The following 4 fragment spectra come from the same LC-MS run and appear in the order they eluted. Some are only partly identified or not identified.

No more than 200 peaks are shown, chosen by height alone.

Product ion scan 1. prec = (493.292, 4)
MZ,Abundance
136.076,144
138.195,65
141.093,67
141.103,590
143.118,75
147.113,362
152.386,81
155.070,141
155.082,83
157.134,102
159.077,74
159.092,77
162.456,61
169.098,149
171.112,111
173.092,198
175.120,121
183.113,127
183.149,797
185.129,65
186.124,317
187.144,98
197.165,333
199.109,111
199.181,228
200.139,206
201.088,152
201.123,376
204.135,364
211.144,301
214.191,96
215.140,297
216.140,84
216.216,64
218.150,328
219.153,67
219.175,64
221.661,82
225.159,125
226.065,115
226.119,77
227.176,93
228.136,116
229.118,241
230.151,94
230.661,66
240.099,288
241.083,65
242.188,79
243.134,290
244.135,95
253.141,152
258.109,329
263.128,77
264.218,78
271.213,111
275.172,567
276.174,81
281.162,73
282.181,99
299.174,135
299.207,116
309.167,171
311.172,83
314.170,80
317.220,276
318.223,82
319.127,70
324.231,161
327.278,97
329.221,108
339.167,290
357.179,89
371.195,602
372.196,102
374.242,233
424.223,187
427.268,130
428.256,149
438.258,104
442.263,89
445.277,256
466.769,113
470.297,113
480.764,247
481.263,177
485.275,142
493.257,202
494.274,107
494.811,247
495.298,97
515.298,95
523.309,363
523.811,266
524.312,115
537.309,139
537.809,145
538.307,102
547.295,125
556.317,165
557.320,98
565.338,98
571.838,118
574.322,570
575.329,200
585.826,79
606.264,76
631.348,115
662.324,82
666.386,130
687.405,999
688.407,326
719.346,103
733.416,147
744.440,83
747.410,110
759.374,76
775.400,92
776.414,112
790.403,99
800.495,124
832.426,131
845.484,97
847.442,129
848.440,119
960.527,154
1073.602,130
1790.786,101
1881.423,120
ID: KISSMK(+57.02)DLLPILEQVAK (confidence 0.40) or K(+57.02)ISSMKDLLPILEQVAK (confidence 0.10) or KISSMKD(+57.02)LLPILEQVAK (confidence 0.10) or (+57.02)-KISSMKDLLPILEQVAK (confidence 0.05) or another sequence or form (confidence 0.35)
The site of the modification is ambiguous.
Peak labels for the leading candidate:
- y1, 147.113
- y2-H2O, 200.139
- y2-NH3, 201.123
- a2, 214.191
- y2, 218.150
- y2+i, 219.153
- b2-NH3, 225.159
- b2, 242.188
- int. QVA, 299.174
- y3-H2O, 299.207
- y3, 317.220
- y3+i, 318.223
- int. LLP, 324.231
- b3, 329.221
- int. EQV-H2O, 339.167
- int. EQV, 357.179
- int. LEQ, 371.195
- int. LEQ+i, 372.196
- b7²⁺, 424.223
- y4-H2O, 427.268
- y4-NH3, 428.256
- y4, 445.277
- b8²⁺, 480.764
- b8²⁺+i, 481.263
- b9²⁺, 537.309
- b9²⁺+i, 537.809
- b9²⁺+2i, 538.307
- b5, 547.295
- y5-H2O, 556.317
- y5-H2O+i, 557.320
- y5, 574.322
- y5+i, 575.329
- b10²⁺, 585.826
- y6, 687.405
- y6+i, 688.407
- y7, 800.495
- b7, 847.442
- b7+i, 848.440
- b8, 960.527
- b9, 1073.602

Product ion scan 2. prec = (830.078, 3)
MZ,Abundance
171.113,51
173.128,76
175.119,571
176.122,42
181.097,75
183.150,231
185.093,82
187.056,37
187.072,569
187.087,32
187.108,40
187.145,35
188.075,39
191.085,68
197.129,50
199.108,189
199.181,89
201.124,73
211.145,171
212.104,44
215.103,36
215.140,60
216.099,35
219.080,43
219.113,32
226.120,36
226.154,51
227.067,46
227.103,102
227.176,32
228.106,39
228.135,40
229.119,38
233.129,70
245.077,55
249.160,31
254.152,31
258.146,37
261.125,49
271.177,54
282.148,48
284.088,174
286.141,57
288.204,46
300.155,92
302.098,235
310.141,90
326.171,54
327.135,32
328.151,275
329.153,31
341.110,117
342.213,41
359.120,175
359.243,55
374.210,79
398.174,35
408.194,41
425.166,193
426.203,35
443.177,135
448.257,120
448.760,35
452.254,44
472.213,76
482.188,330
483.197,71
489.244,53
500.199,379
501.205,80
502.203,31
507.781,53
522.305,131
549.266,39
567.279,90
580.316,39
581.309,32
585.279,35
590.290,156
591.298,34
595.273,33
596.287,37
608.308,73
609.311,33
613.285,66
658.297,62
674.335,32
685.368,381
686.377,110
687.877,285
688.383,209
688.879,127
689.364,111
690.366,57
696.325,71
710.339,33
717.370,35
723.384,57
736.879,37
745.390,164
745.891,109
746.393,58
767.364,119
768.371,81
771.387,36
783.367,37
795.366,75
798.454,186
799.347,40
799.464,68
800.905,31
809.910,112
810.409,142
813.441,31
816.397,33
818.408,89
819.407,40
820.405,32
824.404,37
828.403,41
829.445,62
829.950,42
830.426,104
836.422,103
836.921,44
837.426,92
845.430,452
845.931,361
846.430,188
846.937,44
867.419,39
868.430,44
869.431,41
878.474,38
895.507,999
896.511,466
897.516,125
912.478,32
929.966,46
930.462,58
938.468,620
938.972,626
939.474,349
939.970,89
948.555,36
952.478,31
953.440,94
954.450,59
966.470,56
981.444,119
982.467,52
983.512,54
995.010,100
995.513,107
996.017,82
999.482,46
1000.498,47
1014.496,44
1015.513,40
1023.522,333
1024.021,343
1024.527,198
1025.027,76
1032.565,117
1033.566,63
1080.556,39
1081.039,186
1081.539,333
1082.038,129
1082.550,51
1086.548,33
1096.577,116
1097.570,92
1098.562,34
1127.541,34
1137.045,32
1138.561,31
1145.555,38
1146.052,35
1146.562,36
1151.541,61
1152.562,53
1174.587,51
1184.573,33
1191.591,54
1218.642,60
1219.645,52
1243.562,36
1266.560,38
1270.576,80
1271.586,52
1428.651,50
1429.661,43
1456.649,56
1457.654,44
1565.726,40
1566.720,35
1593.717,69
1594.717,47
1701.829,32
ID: (+27.99)-IGEDGLWAEDRWHPLYYAIR (confidence 0.90)
Formula: C116H162N30O32; Calculated monoisotopic mass: 2487.1971 Da
Peak labels:
- a2, 171.113
- y1, 175.119
- y1+i, 176.122
- b2-H2O, 181.097
- int. PL-CO, 183.150
- int. GE, 187.072
- b2, 199.108
- int. PL, 211.145
- int. ED-H2O, 227.067
- int. ED, 245.077
- y2-NH3, 271.177
- int. GED-H2O, 284.088
- int. DGL, 286.141
- y2, 288.204
- a3, 300.155
- int. GED, 302.098
- b3-H2O, 310.141
- int. YY, 327.135
- b3, 328.151
- b3+i, 329.153
- y3-NH3, 342.213
- int. GEDG, 359.120
- y3, 359.243
- int. PLY, 374.210
- int. YYA, 398.174
- b4-H2O, 425.166
- b4, 443.177
- y7²⁺, 448.257
- y7²⁺+i, 448.760
- int. AEDR, 472.213
- b5-H2O, 482.188
- b5, 500.199
- b5+i, 501.205
- y4, 522.305
- b6-H2O, 595.273
- int. PLYYA, 608.308
- int. PLYYA+i, 609.311
- b6, 613.285
- y5, 685.368
- y5+i, 686.377
- y10²⁺, 687.877
- y10²⁺+i, 688.383
- y10²⁺+2i, 688.879
- y11-NH3²⁺, 736.879
- y11²⁺, 745.390
- y11²⁺+i, 745.891
- y11²⁺+2i, 746.393
- y6, 798.454
- y6+i, 799.464
- y12-H2O²⁺, 800.905
- y12²⁺, 809.910
- y12²⁺+i, 810.409
- p-NH3³⁺, 824.404
- y13-H2O²⁺, 836.422
- y13-H2O²⁺+i, 836.921
- y13²⁺, 845.430
- y13²⁺+i, 845.931
- y13²⁺+2i, 846.430
- y13²⁺+3i, 846.937
- y7-NH3, 878.474
- y7, 895.507
- y7+i, 896.511
- y7+2i, 897.516
- y14²⁺, 938.468
- y14²⁺+i, 938.972
- y14²⁺+2i, 939.474
- y14²⁺+3i, 939.970
- y15²⁺, 995.010
- y15²⁺+i, 995.513
- y15²⁺+2i, 996.017
- y16²⁺, 1023.522
- y16²⁺+i, 1024.021
- y16²⁺+2i, 1024.527
- y16²⁺+3i, 1025.027
- y8, 1032.565
- y8+i, 1033.566
- y17²⁺, 1081.039
- y17²⁺+i, 1081.539
- y17²⁺+2i, 1082.038
- y18-NH3²⁺, 1137.045
- y18²⁺, 1145.555
- y18²⁺+i, 1146.052
- y18²⁺+2i, 1146.562
- y9, 1218.642
- y9+i, 1219.645
- b11, 1270.576
- b11+i, 1271.586
- a12, 1428.651
- a12+i, 1429.661
- b12, 1456.649
- b12+i, 1457.654
- a13, 1565.726
- a13+i, 1566.720
- b13, 1593.717
- b13+i, 1594.717

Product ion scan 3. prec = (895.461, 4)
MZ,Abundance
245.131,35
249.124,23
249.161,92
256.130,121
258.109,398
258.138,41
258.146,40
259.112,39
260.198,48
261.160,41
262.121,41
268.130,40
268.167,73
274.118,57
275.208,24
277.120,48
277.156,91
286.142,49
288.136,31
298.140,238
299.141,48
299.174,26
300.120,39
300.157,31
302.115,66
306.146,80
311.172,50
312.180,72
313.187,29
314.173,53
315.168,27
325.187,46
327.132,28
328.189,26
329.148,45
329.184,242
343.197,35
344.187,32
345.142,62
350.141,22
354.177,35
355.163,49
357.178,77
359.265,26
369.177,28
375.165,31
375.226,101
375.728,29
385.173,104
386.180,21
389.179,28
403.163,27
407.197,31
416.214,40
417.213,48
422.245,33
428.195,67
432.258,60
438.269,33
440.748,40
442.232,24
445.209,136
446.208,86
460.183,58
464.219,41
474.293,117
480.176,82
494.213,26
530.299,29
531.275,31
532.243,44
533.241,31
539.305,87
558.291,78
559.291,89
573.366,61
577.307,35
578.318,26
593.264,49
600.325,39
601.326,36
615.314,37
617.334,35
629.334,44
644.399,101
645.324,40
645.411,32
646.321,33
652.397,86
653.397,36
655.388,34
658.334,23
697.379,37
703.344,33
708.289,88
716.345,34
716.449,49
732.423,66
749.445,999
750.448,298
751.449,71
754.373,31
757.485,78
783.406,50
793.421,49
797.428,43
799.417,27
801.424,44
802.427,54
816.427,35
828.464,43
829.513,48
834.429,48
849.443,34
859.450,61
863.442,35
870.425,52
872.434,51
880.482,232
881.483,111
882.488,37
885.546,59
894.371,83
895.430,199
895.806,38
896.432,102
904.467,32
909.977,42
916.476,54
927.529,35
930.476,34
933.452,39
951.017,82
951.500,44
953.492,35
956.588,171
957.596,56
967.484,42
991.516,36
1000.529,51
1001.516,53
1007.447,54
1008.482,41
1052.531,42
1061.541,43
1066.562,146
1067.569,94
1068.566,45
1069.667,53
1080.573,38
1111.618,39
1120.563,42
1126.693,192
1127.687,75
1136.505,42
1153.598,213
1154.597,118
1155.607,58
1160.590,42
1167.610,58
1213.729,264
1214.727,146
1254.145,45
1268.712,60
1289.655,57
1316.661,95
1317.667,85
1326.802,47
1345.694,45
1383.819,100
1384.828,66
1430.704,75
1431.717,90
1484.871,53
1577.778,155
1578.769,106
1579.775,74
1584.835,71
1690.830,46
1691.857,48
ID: AEGVSPAEFLATATLWDKIFNYSWMPLNLHR isolated at M+1 (confidence 0.99)
Formula: C167H245N41O45S; Calculated monoisotopic mass: 3576.7864 Da; Species: Nitrospira moscoviensis
Peak labels:
- int. SPA, 256.130
- b3, 258.109
- b3+i, 259.112
- int. EGV-H2O, 268.130
- int. EGV, 286.142
- int. PAE, 298.140
- int. PAE+i, 299.141
- y2, 312.180
- y2+i, 313.187
- int. PLN, 325.187
- a4, 329.184
- b4, 357.178
- y6²⁺, 375.226
- y6²⁺+i, 375.728
- int. SPAE, 385.173
- int. SPAE+i, 386.180
- int. PLNL, 438.269
- y7²⁺, 440.748
- int. PAEF, 445.209
- y4, 539.305
- int. PAEFL, 558.291
- int. PAEFL+i, 559.291
- y9²⁺, 577.307
- int. PAEFLA, 629.334
- y15³⁺, 645.324
- y5, 652.397
- y5+i, 653.397
- y6-NH3, 732.423
- y6, 749.445
- y6+i, 750.448
- y6+2i, 751.449
- y19³⁺, 802.427
- y7-NH3, 863.442
- y7, 880.482
- y7+i, 881.483
- y7+2i, 882.488
- y14²⁺, 909.977
- y15²⁺, 967.484
- b10, 1001.516
- y8, 1066.562
- y8+i, 1067.569
- y8+2i, 1068.566
- y9, 1153.598
- y9+i, 1154.597
- y9+2i, 1155.607
- y18²⁺, 1167.610
- y10, 1316.661
- y10+i, 1317.667
- y22²⁺, 1345.694
- y11, 1430.704
- y11+i, 1431.717
- y12, 1577.778
- y12+i, 1578.769
- y12+2i, 1579.775
- y13, 1690.830

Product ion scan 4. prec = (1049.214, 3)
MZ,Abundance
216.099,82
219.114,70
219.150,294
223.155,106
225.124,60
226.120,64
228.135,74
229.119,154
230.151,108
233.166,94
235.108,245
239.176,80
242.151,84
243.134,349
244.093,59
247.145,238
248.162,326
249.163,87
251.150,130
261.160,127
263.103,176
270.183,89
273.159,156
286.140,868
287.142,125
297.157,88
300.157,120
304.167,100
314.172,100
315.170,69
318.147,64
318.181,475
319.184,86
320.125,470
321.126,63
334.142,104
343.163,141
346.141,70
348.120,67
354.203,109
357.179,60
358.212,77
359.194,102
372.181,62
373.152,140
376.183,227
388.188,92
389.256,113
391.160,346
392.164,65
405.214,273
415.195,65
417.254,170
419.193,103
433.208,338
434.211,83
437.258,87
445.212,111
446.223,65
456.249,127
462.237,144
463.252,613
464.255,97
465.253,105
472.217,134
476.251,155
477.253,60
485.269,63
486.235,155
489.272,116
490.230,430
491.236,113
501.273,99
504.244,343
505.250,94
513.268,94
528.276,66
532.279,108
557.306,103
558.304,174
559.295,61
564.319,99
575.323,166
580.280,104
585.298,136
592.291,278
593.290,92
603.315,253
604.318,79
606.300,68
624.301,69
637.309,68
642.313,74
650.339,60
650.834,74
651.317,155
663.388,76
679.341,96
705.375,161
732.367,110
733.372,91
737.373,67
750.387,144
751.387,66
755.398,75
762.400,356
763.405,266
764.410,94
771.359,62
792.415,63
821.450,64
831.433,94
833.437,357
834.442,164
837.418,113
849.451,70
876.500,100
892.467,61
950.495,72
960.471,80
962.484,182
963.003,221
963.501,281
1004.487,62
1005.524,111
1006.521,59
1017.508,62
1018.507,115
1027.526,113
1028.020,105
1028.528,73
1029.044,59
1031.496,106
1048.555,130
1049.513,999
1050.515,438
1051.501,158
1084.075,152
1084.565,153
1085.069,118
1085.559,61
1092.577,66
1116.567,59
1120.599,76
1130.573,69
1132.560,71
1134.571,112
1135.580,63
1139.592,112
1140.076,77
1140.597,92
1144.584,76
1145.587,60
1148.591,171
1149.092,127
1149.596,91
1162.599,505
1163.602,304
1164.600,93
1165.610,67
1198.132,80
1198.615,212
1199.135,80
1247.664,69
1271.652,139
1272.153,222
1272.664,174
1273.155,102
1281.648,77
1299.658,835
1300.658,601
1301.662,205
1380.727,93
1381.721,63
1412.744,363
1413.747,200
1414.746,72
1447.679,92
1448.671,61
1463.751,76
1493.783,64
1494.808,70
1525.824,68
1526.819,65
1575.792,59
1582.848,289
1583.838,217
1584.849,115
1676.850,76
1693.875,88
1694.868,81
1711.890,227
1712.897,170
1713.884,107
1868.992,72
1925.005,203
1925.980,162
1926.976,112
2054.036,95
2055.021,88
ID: VADFGIFVELEGGVEGLIHISEAGLESQTK isolated at M+1 (confidence 0.99)
Formula: C141H222N34O47; Calculated monoisotopic mass: 3143.6027 Da; Species: Nitrospira moscoviensis
Peak labels:
- int. SQ, 216.099
- int. FV-CO, 219.150
- int. IH-CO, 223.155
- int. EL-H2O, 225.124
- int. VE, 229.119
- y2-H2O, 230.151
- int. IF-CO, 233.166
- int. DF-CO, 235.108
- int. AGL, 242.151
- int. EL, 243.134
- int. EGG, 244.093
- int. FV, 247.145
- y2, 248.162
- y2+i, 249.163
- int. IH, 251.150
- int. IF, 261.160
- int. DF, 263.103
- b3, 286.140
- b3+i, 287.142
- int. LEG, 300.157
- int. FGI, 318.181
- int. FGI+i, 319.184
- int. DFG, 320.125
- int. DFG+i, 321.126
- int. ADF, 334.142
- int. EGGV, 343.163
- int. LEGG, 357.179
- y3-H2O, 358.212
- y3-NH3, 359.194
- int. ADFG, 391.160
- int. ADFG+i, 392.164
- a4, 405.214
- b4-H2O, 415.195
- int. GIFV, 417.254
- b4, 433.208
- b4+i, 434.211
- y4-NH3, 446.223
- a5, 462.237
- y4, 463.252
- y4+i, 464.255
- int. FGIF, 465.253
- b5-H2O, 472.217
- int. IFVE, 489.272
- b5, 490.230
- b5+i, 491.236
- a6, 575.323
- b6-H2O, 585.298
- y5, 592.291
- y5+i, 593.290
- b6, 603.315
- b6+i, 604.318
- y12²⁺, 650.339
- y6, 705.375
- b7-H2O, 732.367
- b7-H2O+i, 733.372
- b7, 750.387
- b7+i, 751.387
- y7, 762.400
- y7+i, 763.405
- y7+2i, 764.410
- b8-H2O, 831.433
- y8, 833.437
- y8+i, 834.442
- b8, 849.451
- y9, 962.484
- y19²⁺, 963.003
- y19²⁺+i, 963.501
- y20²⁺, 1027.526
- y20²⁺+i, 1028.020
- y20²⁺+2i, 1028.528
- y10-H2O, 1031.496
- y21²⁺, 1084.075
- y22-H2O²⁺, 1139.592
- y22-NH3²⁺, 1140.076
- y11-H2O, 1144.584
- y11-H2O+i, 1145.587
- y22²⁺, 1148.591
- y22²⁺+i, 1149.092
- y22²⁺+2i, 1149.596
- y11, 1162.599
- y11+i, 1163.602
- y11+2i, 1164.600
- y11+3i, 1165.610
- y23²⁺, 1198.132
- y24²⁺, 1271.652
- y24²⁺+i, 1272.153
- y24²⁺+2i, 1272.664
- y24²⁺+3i, 1273.155
- y12-H2O, 1281.648
- y12, 1299.658
- y12+i, 1300.658
- y12+2i, 1301.662
- y13, 1412.744
- y13+i, 1413.747
- y13+2i, 1414.746
- y14, 1525.824
- y14+i, 1526.819
- y15, 1582.848
- y15+i, 1583.838
- y15+2i, 1584.849
- y16-H2O, 1693.875
- y16-H2O+i, 1694.868
- y16, 1711.890
- y16+i, 1712.897
- y19, 1925.005
- y20, 2054.036

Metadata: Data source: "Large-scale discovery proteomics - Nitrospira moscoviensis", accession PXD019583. The sample material stems from Nitrospira moscoviensis. Protein cleavage by trypsin. The mass spectrometer was Q Exactive.